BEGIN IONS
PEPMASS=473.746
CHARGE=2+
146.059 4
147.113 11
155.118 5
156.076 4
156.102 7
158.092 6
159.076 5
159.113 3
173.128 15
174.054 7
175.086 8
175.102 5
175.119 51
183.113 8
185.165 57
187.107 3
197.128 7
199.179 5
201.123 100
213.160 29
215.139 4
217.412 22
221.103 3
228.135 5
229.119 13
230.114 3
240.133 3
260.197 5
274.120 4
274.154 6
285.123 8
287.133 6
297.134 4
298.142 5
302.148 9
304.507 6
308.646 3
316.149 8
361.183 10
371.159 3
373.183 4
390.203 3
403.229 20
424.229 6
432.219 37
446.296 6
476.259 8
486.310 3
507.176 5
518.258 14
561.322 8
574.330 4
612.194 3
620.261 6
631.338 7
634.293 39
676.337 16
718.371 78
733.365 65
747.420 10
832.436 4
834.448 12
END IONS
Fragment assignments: 158.092: y1-NH3; 175.119: y1; 201.123: a2; 229.119: b2; 287.133: y2-NH3; 298.142: b3-H2O; 316.149: b3; 403.229: y3; 518.258: y4; 631.338: y5; 718.371: y6
Suggested sequence: DISIDVER
Confidence: very high
Modified residues: none; Elemental formula: C39H67N11O16; Intensity explained: 37%; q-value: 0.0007; Source protein: Biorientation of chromosomes in cell division protein 1-like 1 (BOD1L1, Q8NFC6); Protein positions: 1468-1475; Species: Homo sapiens; Precursor neutral mass: 945.477 Da; Stretches of unproven order: D1-I2, V6-E7

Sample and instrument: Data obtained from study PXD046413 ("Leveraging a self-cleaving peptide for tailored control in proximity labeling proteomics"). The biological source of the sample is Homo sapiens. Sample details: material: cells; extract: streptavidin pull-down of biotinylated proteins. Protease for the digest: trypsin. Instrument = Q Exactive HF. Charge deconvolution was applied to those fragments whose charge was readable.